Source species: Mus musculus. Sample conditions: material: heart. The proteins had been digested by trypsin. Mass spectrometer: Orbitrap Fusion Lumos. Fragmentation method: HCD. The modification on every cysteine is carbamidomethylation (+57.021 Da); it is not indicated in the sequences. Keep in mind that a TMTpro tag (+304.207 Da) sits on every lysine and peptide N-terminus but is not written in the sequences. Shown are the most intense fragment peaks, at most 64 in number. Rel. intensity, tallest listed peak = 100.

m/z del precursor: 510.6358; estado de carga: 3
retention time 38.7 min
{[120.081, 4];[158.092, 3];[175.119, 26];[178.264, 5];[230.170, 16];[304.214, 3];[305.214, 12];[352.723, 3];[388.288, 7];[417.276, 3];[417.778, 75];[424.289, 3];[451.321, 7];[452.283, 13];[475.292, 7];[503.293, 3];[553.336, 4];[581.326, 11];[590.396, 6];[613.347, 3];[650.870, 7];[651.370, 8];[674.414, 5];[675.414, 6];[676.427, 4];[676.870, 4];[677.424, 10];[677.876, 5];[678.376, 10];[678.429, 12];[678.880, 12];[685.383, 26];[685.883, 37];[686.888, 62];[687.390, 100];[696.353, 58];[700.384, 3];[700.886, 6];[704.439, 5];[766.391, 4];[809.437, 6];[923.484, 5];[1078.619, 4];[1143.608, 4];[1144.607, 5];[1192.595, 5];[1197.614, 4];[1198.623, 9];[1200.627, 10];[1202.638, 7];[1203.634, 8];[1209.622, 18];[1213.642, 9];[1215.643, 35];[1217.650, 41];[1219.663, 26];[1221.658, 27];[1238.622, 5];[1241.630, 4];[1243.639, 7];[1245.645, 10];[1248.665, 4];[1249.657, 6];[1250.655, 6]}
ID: FEDLNKR
Certainty: 0.99
Elemental formula: C56[13C]14H114N14[15N]4O19
Share of listed intensity explained: 29%
Bond coverage: 6 of 6
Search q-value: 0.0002
Observed mass: 1528.886 Da
Order taken from the database: none
Peak assignments:
{[120.081, 4] (immonium F);[158.092, 3] (y1-NH3);[175.119, 26] (y1);[178.264, 5] (?);[230.170, 16] (?);[304.214, 3] (y2²⁺);[305.214, 12] (intact tag);[352.723, 3] (y3-NH3²⁺);[388.288, 7] (?);[417.276, 3] (?);[417.778, 75] (y4²⁺);[424.289, 3] (a1);[451.321, 7] (?);[452.283, 13] (b1);[475.292, 7] (y5²⁺);[503.293, 3] (?);[553.336, 4] (a2);[581.326, 11] (b2);[590.396, 6] (y2-NH3);[613.347, 3] (?);[650.870, 7] (?);[651.370, 8] (?);[674.414, 5] (?);[675.414, 6] (?);[676.427, 4] (?);[676.870, 4] (?);[677.424, 10] (?);[677.876, 5] (?);[678.376, 10] (?);[678.429, 12] (?);[678.880, 12] (?);[685.383, 26] (?);[685.883, 37] (?);[686.888, 62] (?);[687.390, 100] (?);[696.353, 58] (b3);[700.384, 3] (?);[700.886, 6] (?);[704.439, 5] (y3-NH3);[766.391, 4] (?);[809.437, 6] (b4);[923.484, 5] (b5);[1078.619, 4] (y6);[1143.608, 4] (?);[1144.607, 5] (?);[1192.595, 5] (?);[1197.614, 4] (?);[1198.623, 9] (?);[1200.627, 10] (?);[1202.638, 7] (?);[1203.634, 8] (?);[1209.622, 18] (?);[1213.642, 9] (?);[1215.643, 35] (?);[1217.650, 41] (?);[1219.663, 26] (?);[1221.658, 27] (?);[1238.622, 5] (?);[1241.630, 4] (?);[1243.639, 7] (?);[1245.645, 10] (?);[1248.665, 4] (?);[1249.657, 6] (?);[1250.655, 6] (?)}